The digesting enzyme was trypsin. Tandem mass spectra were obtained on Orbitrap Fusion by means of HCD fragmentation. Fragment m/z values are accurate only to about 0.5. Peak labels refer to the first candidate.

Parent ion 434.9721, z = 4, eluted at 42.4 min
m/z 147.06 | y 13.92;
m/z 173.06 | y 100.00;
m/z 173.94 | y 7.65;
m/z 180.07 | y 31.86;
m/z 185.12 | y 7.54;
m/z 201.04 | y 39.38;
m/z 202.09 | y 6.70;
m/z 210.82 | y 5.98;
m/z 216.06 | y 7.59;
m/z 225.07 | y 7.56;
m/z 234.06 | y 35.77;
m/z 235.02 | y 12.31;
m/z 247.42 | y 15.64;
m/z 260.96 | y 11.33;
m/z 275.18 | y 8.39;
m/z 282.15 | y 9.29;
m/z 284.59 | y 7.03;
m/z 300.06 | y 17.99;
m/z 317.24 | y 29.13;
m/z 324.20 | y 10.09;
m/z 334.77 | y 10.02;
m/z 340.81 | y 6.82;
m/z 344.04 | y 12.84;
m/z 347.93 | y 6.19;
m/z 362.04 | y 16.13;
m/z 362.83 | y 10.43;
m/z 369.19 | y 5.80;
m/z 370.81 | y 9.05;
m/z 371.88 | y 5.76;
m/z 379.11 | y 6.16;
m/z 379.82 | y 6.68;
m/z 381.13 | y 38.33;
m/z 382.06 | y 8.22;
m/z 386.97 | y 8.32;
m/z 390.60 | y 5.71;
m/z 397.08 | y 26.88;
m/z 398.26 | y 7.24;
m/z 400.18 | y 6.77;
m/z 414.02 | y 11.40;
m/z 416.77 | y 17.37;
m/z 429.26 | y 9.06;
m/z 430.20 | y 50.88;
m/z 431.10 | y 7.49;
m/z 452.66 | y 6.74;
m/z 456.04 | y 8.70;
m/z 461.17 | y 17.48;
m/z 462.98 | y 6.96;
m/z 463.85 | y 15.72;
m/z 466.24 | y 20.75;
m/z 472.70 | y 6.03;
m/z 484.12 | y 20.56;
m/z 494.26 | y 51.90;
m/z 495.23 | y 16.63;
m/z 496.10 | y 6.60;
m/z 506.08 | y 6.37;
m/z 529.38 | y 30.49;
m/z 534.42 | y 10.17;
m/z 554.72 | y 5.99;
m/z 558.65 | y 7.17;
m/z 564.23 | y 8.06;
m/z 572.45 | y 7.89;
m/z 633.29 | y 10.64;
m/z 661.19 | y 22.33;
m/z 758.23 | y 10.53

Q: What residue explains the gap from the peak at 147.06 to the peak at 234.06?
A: Difference 87.00, in line with serine (S) (residue mass 87.03).

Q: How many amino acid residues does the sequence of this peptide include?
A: It has 16 residues.

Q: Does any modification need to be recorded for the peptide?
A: Yes. To report: oxidation on M14.

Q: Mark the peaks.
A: 147.06 (y1 +K), 234.06 (y2 +S), 381.13 (y3 +M(+15.99)), 494.26 (y4 +L), 340.81 (y6^2+ +SV), 201.04 (b2 +SL), 300.06 (b3 +V), 661.19 (b6 +SHH), 758.23 (b7 +P), 379.82 (b7^2+), 529.38 (b10^2+ +PSD), 216.06 (y2-H2O), 282.15 (b3-H2O), 369.19 (b4-H2O), 173.06 (a2), 633.29 (a6), 382.06 (y3 M+1), 495.23 (y4 M+1)

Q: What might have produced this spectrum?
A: SLVSHHPPSDSVLM(+15.99)SK
Confidence: confident
Competing matches: nothing close

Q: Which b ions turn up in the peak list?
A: b2, b3, b6, b7 and b10.

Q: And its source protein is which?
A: Transcription factor SPATULA (SPT, Q9FUA4), residues 94 to 109; number of other genes with the same peptide: 2.

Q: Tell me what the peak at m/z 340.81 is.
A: m/z 340.81 is labelled y6^2+, which refers to the last 6 residues (SVLMSK), charge 2+.